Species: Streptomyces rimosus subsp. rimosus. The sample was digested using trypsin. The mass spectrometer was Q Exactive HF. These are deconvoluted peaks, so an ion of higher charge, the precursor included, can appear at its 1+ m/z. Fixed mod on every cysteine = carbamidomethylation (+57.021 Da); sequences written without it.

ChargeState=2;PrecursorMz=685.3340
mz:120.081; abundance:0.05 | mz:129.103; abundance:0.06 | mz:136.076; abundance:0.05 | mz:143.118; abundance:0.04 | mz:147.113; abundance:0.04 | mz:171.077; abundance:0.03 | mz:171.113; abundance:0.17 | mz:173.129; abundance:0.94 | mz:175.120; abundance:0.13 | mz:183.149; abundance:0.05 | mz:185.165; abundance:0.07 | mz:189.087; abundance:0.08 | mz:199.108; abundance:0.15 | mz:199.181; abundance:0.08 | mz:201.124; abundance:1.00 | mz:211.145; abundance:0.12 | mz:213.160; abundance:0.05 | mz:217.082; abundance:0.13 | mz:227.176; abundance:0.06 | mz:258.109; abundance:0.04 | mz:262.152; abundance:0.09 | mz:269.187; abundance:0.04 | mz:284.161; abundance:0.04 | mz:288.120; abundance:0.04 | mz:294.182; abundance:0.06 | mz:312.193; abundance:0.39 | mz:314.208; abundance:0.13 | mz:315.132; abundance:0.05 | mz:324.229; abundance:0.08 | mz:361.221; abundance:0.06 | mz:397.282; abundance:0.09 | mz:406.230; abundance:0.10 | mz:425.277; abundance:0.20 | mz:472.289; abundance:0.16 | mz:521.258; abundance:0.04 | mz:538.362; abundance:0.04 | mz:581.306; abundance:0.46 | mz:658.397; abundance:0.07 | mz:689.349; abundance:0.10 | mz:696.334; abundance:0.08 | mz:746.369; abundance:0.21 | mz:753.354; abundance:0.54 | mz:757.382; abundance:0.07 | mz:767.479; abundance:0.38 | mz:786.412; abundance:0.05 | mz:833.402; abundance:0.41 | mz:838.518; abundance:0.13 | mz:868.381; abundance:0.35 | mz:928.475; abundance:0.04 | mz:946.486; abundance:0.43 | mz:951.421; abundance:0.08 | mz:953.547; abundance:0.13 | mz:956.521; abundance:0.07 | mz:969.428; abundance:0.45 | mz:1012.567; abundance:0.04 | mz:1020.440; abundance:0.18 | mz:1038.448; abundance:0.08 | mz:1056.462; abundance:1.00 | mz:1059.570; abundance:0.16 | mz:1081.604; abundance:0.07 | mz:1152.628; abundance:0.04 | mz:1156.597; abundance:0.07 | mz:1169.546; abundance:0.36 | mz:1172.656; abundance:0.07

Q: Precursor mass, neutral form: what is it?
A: The calculation (m/z − 1.00728) × 2 returns 1368.653 Da.

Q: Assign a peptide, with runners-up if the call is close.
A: SLLSTDGDGYVSR
Assignment confidence: 99%

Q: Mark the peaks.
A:
ion	m/z
immonium Y	136.076
ST-H2O internal	171.077
a2	173.129
y1	175.120
ST internal	189.087
LL-CO internal	199.181
b2	201.124
TD internal	217.082
LL internal	227.176
y2	262.152
b3	314.208
y3	361.221
y5	581.306
y6	696.334
y7	753.354
y8	868.381
y9-H2O	951.421
y9	969.428
y10-H2O	1038.448
y10	1056.462
y11	1169.546

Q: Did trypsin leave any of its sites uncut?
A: It has none.